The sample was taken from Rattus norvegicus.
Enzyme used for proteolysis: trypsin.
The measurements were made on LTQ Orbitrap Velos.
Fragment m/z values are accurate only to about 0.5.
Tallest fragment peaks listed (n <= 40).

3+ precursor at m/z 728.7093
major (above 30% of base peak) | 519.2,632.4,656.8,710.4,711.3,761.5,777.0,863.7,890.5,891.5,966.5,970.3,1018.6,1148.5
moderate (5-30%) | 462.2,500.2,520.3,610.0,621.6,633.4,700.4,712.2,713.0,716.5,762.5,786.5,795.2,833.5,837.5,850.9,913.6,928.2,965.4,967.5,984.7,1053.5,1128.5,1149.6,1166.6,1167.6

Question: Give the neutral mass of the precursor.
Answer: Applying (m/z − 1.00728) × 3 yields 2183.106 Da.

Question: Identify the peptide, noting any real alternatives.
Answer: TDLEHQIESLKEELGSLSR
Posterior probability: 0.99

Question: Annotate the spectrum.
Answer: {"462.2": "y(4)", "519.2": "y(5)", "632.4": "y(6)", "761.5": "y(7)", "890.5": "y(8)", "1018.6": "y(9)", "610.0": "y(11)(2+)", "795.2": "y(14)(2+)", "863.7": "y(15)(2+)", "928.2": "y(16)(2+)", "984.7": "y(17)(2+)", "656.8": "y(17)(3+)", "837.5": "b(7)", "966.5": "b(8)", "1053.5": "b(9)", "1166.6": "b(10)", "777.0": "b(13)(2+)", "833.5": "b(14)(2+)", "520.3": "y(5) isotope", "633.4": "y(6) isotope", "762.5": "y(7) isotope", "891.5": "y(8) isotope", "967.5": "b(8) isotope", "1167.6": "b(10) isotope"}